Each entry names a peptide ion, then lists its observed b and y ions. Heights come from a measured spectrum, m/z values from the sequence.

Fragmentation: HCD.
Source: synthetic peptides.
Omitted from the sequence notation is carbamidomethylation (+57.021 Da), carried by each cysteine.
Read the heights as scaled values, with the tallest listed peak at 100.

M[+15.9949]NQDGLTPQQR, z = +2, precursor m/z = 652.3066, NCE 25
[175.119,5] = y1
[262.086,18] = b2
[303.178,5] = y2
[390.144,15] = b3
[431.236,2] = y3
[505.171,13] = b4
[521.767,3] = y9 2+
[528.289,100] = y4
[562.193,4] = b5
[578.789,1] = y10 2+
[629.337,50] = y5
[675.277,11] = b6
[742.421,5] = y6
[776.324,17] = b7
[799.442,21] = y7
[914.469,24] = y8
[1042.528,10] = y9
[1156.571,2] = y10

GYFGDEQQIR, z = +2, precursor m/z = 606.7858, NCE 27
[175.119,13] = y1
[221.092,25] = b2
[288.203,10] = y2
[368.160,9] = b3
[394.698,2] = y6 2+
[416.262,12] = y3
[425.182,3] = b4
[496.743,77] = y8 2+
[540.209,2] = b5
[544.320,18] = y4
[578.275,3] = y9 2+
[673.363,20] = y5
[788.390,24] = y6
[845.411,100] = y7
[992.480,48] = y8

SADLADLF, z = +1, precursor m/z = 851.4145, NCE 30
[159.076,9] = b2
[166.086,11] = y1
[274.103,100] = b3
[279.170,8] = y2
[387.187,33] = b4
[458.225,22] = b5
[573.251,26] = b6
[686.336,6] = b7

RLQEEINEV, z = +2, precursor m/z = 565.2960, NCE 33
[118.086,13] = y1
[247.129,3] = y2
[270.192,6] = b2
[328.672,2] = b5 2+
[361.172,3] = y3
[398.251,16] = b3
[506.757,11] = b8 2+
[527.294,24] = b4
[656.336,100] = b5
[769.420,50] = b6
[883.463,62] = b7
[1012.506,24] = b8

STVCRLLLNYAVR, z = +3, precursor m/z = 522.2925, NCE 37
[175.119,31] = y1
[189.087,19] = b2
[274.187,11] = y2
[302.647,4] = b5 2+
[345.224,21] = y3
[508.288,33] = y4
[529.295,4] = b9 2+
[559.346,7] = y9 2+
[604.287,18] = b5
[622.331,64] = y5
[639.361,67] = y10 2+
[688.895,100] = y11 2+
[717.371,19] = b6
[735.415,40] = y6
[739.419,13] = y12 2+
[830.455,23] = b7
[848.499,11] = y7
[943.539,5] = b8
[961.583,10] = y8
[1057.582,3] = b9

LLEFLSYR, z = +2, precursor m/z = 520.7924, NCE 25
[175.119,4] = y1
[227.175,39] = b2
[338.182,7] = y2
[356.218,10] = b3
[425.214,20] = y3
[464.250,4] = y7 2+
[503.286,6] = b4
[538.298,15] = y4
[616.370,2] = b5
[685.367,31] = y5
[814.409,100] = y6
[927.493,15] = y7

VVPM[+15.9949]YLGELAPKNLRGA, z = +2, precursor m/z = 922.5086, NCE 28
[199.144,1] = b2
[530.305,1] = y5
[701.396,1] = y13 2+
[719.380,1] = b6
[755.452,12] = y7
[774.914,1] = y14 2+
[823.440,100] = y15 2+
[826.489,6] = y8
[872.974,2] = y16 2+
[939.573,4] = y9
[1068.616,2] = y10
[1089.565,1] = b10
[1125.637,8] = y11
[1238.722,3] = y12
[1401.785,2] = y13
[1645.873,2] = y15

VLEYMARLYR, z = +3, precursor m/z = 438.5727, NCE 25
[175.119,2] = y1
[213.160,7] = b2
[405.226,2] = y6 2+
[486.758,16] = y7 2+
[551.279,100] = y8 2+
[607.821,54] = y9 2+

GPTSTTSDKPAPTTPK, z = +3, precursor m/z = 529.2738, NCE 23
[155.081,18] = b2
[244.166,3] = y2
[256.129,14] = b3
[272.160,2] = y5 2+
[343.161,3] = b4
[356.205,13] = y7 2+
[420.253,5] = y8 2+
[444.209,1] = b5
[477.766,1] = y9 2+
[521.282,6] = y10 2+
[522.254,2] = b11 2+
[543.314,8] = y5
[571.806,16] = y11 2+
[622.330,25] = y12 2+
[665.846,60] = y13 2+
[711.404,11] = y7
[716.370,100] = y14 2+
[747.316,2] = b8
[875.411,2] = b9

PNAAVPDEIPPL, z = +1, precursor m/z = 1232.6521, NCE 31
[212.103,13] = b2
[229.155,18] = y2
[283.140,31] = b3
[326.207,100] = y3
[354.177,74] = b4
[453.246,56] = b5
[550.298,3] = b6
[780.414,8] = y7
[794.368,17] = b8
[879.482,9] = y8
[907.452,21] = b9